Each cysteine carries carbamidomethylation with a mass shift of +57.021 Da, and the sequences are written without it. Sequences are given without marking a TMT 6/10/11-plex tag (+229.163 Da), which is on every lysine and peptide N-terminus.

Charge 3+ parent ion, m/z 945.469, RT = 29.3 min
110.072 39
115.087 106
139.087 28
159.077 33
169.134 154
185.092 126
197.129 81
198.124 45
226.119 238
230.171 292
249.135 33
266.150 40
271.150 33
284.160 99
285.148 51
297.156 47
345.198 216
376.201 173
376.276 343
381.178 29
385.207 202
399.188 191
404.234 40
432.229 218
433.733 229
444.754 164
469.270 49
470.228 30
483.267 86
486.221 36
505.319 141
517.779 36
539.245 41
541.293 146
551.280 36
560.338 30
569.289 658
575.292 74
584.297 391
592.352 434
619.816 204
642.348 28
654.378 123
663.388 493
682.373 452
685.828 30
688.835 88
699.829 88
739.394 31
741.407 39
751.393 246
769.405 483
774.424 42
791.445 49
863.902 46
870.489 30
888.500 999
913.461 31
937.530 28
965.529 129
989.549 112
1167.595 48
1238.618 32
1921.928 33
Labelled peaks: y1 (376.276); y2 (505.319); y3 (592.352); y4 (663.388); y5 (791.445); y6 (888.500); y6++ (444.754); y7 (989.549); b1 (345.198); b2 (432.229); b3 (569.289); b3++ (285.148); b4 (682.373); b5 (769.405); b5++ (385.207); b6++ (433.733); b7 (965.529); b7++ (483.267); b9 (1167.595); b9++ (584.297); b10 (1238.618); b10++ (619.816); b11++ (699.829); y5-NH3 (774.424); y6-H2O (870.489); b3-H2O (551.280); b5-H2O (751.393); b5-H2O++ (376.201); b8-H2O++ (517.779); b9-H2O++ (575.292); b15-H2O++ (863.902); a2 (404.234); a3 (541.293); a4 (654.378); a5 (741.407); a7 (937.530); internal-TG (159.077); internal-PV-CO (169.134); internal-SP (185.092); internal-PV (197.129); internal-PQ-CO (198.124); internal-PQ (226.119); internal-SPV-H2O (266.150); internal-SPV (284.160); internal-PQA (297.156); internal-PVSD (399.188); internal-PVSDA (470.228); Imm-H (110.072); tag ion (230.171)
Possible sequences:
#1 DSHISPVSDACSTGTTTPQASEK | 0.99
Molecular formula: C111[13C]8H194N30[15N]2O45S
Bond coverage: 17 of 22
Precursor neutral mass: 2833.385 Da

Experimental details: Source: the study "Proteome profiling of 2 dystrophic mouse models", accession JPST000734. Origin (species): Mus musculus. Sample details: strain: C57BL/6 background; material: tibialis anterior muscle; health: mixed: healthy and Duchenne muscular dystrophy models; multiplexed genotypes: wild type, mdx, mdx52 (3 mice each); fraction: IEF fraction 48. The peptides result from digestion with trypsin. These are HCD spectra acquired on Q Exactive.